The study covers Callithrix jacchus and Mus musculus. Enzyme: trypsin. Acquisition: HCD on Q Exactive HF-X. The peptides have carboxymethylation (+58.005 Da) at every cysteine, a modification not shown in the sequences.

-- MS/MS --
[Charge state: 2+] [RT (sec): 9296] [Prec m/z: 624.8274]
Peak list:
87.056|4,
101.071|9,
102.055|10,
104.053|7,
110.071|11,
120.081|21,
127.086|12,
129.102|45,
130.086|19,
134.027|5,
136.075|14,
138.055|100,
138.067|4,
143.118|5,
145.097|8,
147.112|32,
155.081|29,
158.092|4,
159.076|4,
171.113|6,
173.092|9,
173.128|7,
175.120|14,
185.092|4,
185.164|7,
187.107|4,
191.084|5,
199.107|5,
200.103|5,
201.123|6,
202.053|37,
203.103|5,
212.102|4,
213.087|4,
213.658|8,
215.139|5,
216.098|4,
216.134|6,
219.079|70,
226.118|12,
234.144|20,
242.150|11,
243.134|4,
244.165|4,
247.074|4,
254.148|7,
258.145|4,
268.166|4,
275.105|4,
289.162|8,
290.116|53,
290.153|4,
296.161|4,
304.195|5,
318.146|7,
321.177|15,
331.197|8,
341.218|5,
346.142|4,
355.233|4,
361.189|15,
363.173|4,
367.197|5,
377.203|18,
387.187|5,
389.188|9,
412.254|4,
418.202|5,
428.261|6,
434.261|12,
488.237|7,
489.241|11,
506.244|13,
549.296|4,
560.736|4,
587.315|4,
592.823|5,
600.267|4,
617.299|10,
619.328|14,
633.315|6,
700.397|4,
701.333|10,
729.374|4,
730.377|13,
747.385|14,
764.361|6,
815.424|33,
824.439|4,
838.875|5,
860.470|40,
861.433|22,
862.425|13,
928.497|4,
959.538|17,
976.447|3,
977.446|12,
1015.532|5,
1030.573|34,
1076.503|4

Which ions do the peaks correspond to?
  147.112 y1
  377.203 y3
  506.244 y4
  619.328 y5
  747.385 y6
  860.470 y7
  959.538 y8
  1030.573 y9
  219.079 b2
  290.116 b3
  389.188 b4
  129.102 y1-H2O
  130.086 y1-NH3
  258.145 y2-H2O
  488.237 y4-H2O
  729.374 y6-H2O
  155.081 b2-CH4SO
  226.118 b3-CH4SO
  191.084 a2
  361.189 a4
  318.146 internal-M(ox)AV
  341.218 internal-VLQ
  355.233 internal-LQI
  412.254 internal-AVLQ
  101.071 immonium Q
  102.055 immonium E
  104.053 immonium M

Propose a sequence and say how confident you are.
AM(ox)AVLQIETEK, confident, 99%